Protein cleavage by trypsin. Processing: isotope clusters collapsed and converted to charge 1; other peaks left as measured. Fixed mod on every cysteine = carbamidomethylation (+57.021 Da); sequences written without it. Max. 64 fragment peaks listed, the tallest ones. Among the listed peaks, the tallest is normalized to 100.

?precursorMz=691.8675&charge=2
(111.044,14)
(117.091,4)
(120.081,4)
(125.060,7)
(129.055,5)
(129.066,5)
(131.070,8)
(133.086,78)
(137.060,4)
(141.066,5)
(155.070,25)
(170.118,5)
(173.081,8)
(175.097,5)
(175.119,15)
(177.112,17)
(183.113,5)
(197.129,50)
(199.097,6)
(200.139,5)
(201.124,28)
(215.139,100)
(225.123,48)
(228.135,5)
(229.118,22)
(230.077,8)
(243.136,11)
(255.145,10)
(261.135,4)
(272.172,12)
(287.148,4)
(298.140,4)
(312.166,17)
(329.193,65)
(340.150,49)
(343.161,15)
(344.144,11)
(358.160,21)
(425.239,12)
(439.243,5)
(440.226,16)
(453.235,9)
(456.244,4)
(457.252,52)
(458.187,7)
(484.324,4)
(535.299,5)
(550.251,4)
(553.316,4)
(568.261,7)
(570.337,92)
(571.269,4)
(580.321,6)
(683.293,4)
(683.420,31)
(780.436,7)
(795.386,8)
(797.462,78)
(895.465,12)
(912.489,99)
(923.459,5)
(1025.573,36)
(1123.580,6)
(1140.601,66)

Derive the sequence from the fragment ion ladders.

Charge 2+ and m/z 691.8675 put the neutral mass of the precursor at 1381.720 Da.

Reading the y ions from the C-terminus, with water plus a proton (19.018) as the start:
y1 175.119: +156.101 = R
y2 272.172: +97.053 = P
y3 329.193: +57.021 = G
y4 457.252: +128.059 = Q
y5 570.337: +113.085 = L/I
y6 683.420: +113.083 = L/I
y7 797.462: +114.042 = N
y8 912.489: +115.027 = D
y9 1025.573: +113.084 = L/I
y10 1140.601: +115.028 = D
Taking the last y ion from MH+ leaves 242.13 = a mass that would fit E + L/I, or K + N

Stepping through the b ions from the N-terminus, beginning from a proton (1.007):
b2 243.136: +242.129 = a mass that would fit E + L/I, or K + N
b3 358.160: +115.024 = D

That gives (242.129 Da)DLDNLLQGPR; these steps do not settle the rest. L is written for L/I.

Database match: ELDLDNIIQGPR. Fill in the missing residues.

Gap 242.129 -> EL (242.127)
Its calculated mass is 1381.720 Da, and the precursor gives 1381.720.

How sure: 99%
Peak annotations:
* 175.119 = y1 +R
* 272.172 = y2 +P
* 329.193 = y3 +G
* 457.252 = y4 +Q
* 570.337 = y5 +I
* 683.420 = y6 +I
* 797.462 = y7 +N
* 912.489 = y8 +D
* 1025.573 = y9 +L
* 1140.601 = y10 +D
* 243.136 = b2 +EL
* 358.160 = b3 +D
* 255.145 = y2-NH3
* 312.166 = y3-NH3
* 439.243 = y4-H2O
* 440.226 = y4-NH3
* 780.436 = y7-NH3
* 895.465 = y8-NH3
* 1123.580 = y10-NH3
* 225.123 = b2-H2O
* 340.150 = b3-H2O
* 453.235 = b4-H2O
* 568.261 = b5-H2O
* 683.293 = b6-NH3
* 795.386 = b7-H2O
* 215.139 = a2
* 200.139 = NI-CO internal
* 201.124 = LD-CO internal
* 228.135 = NI internal
* 229.118 = LD internal
* 230.077 = DN internal
* 343.161 = LDN internal
* 344.144 = DLD internal
* 456.244 = LDNI internal
* 458.187 = DLDN internal